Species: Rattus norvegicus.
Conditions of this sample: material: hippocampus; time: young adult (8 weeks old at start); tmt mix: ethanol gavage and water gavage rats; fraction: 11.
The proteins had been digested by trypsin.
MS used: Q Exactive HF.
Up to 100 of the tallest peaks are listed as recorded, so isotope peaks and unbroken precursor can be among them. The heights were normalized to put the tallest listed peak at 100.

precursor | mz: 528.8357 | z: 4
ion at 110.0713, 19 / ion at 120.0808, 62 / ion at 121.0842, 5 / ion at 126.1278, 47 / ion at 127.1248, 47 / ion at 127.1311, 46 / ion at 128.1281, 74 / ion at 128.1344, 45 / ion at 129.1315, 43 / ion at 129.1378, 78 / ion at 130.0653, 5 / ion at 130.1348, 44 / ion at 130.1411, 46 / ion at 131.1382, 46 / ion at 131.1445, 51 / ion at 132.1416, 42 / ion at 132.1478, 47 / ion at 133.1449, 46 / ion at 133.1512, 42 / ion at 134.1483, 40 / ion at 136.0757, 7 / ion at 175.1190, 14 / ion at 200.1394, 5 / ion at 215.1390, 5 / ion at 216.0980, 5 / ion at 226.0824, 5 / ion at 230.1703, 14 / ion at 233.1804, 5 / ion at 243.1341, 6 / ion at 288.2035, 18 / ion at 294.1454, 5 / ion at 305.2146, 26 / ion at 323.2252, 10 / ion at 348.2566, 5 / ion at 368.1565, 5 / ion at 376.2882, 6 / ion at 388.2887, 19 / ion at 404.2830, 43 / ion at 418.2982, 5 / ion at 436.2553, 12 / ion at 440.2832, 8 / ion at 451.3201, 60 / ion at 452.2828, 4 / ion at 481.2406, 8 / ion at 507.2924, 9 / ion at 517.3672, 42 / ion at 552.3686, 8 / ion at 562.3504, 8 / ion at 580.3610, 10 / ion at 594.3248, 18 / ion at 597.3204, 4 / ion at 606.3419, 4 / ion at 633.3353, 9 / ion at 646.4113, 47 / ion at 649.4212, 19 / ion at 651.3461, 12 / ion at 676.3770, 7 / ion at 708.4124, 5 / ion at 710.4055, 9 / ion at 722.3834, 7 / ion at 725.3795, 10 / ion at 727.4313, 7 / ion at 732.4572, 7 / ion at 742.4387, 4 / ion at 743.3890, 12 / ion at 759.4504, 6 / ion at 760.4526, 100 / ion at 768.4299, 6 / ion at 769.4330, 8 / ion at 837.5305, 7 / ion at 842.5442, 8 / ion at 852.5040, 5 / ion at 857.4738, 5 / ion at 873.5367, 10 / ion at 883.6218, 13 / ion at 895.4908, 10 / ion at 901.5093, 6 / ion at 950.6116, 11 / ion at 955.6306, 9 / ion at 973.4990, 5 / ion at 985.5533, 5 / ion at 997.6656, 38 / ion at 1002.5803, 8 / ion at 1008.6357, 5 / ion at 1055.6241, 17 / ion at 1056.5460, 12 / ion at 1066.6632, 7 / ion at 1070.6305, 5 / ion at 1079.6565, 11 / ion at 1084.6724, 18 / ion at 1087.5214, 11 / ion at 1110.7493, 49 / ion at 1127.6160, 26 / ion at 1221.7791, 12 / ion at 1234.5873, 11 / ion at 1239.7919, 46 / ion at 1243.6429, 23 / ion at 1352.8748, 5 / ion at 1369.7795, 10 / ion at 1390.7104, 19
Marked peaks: reporter ion = 126.1278, reporter ion = 127.1248, reporter ion = 127.1311, reporter ion = 128.1281, reporter ion = 128.1344, reporter ion = 129.1315, reporter ion = 129.1378, reporter ion = 130.1348, reporter ion = 130.1411, reporter ion = 131.1382, reporter ion = 131.1445, reporter ion = 132.1416, reporter ion = 132.1478, reporter ion = 133.1449, reporter ion = 133.1512, reporter ion = 134.1483, intact tag = 305.2146, a1 = 376.2882, b1 = 404.2830, y1 = 451.3201, b2 = 517.3672, b3 = 646.4113, a4 = 732.4572, b4-H2O = 742.4387, b4 = 760.4526, b5 = 873.5367, y2 = 883.6218, b6-NH3 = 985.5533, y3 = 997.6656, b6 = 1002.5803, y4 = 1110.7493, y5-H2O = 1221.7791, y5 = 1239.7919, y6 = 1352.8748
Possible sequences:
1. [+304.2071]-VLENIELNK[+304.2071]K[+304.2071] 99%
Modified residues: a TMTpro tag on the N-terminus, a TMTpro tag on K9 and a TMTpro tag on K10
Theoretical neutral mass: 2111.3136 Da
Backbone bonds with an ion: 9 of 9
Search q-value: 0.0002
From protein: Eukaryotic translation initiation factor 3 subunit L (Eif3l, A0A8I5ZLD0)
Location: 350-359
Residues whose order the peaks leave open: none
Apparently also in the isolation window: [+304.2071]-MAGSAFDFENMK[+304.2071]R (4+, m/z 528.78): y1 = 175.1190, b2 = 507.2924, b4 = 651.3461, b5 = 722.3834, y4 = 852.5040, y7 = 1243.6429, y8 = 1390.7104